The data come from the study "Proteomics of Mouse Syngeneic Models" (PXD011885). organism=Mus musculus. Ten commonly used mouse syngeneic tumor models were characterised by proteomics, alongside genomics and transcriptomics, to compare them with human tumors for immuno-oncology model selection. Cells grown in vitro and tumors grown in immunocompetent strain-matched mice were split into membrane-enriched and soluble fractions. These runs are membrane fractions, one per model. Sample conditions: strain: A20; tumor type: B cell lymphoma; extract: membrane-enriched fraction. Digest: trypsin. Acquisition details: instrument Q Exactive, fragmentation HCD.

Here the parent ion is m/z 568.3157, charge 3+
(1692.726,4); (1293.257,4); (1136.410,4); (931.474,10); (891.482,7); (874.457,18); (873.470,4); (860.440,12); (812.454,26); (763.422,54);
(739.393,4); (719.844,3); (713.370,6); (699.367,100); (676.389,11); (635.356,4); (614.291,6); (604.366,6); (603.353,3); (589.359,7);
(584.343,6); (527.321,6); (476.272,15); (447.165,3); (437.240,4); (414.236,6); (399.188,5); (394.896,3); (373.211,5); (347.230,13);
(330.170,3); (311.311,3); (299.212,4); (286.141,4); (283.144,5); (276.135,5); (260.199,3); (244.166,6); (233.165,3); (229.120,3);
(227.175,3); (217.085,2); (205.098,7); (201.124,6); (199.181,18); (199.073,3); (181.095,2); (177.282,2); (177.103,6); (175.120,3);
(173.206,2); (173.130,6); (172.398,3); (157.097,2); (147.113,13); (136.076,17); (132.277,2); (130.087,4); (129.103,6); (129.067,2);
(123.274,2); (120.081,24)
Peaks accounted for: [(147.113, "y1 +K"), (260.199, "y2 +I"), (347.230, "y3 +S"), (476.272, "y4 +E"), (589.359, "y5 +I"), (676.389, "y6 +S"), (763.422, "y7 +S"), (891.482, "y8 +Q"), (299.212, "b3 +KGI"), (414.236, "b4 +D"), (527.321, "b5 +L"), (584.343, "b6 +G"), (699.367, "b7 +D"), (812.454, "b8 +I"), (129.103, "y1-H2O"), (130.087, "y1-NH3"), (373.211, "y7-H2O(2+)"), (873.470, "y8-H2O"), (874.457, "y8-NH3"), (437.240, "y8-H2O(2+)"), (713.370, "b14-H2O(2+)"), (173.130, "internal SI-CO"), (201.124, "internal SI"), (229.120, "internal ID"), (286.141, "internal GID"), (330.170, "internal SIE")]
Proposed peptide: KGIDLGDIQSSIESIK
Match probability: 0.99
Runners-up: n/a
Modifications: none; Molecular formula: C73H127N19O27; Theoretical neutral mass: 1701.9149 Da; Matched intensity: 64%; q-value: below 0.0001; Protein match: Oxysterol-binding protein-related protein 8 (Osbpl8, B9EJ86); Measured neutral mass: 1701.925 Da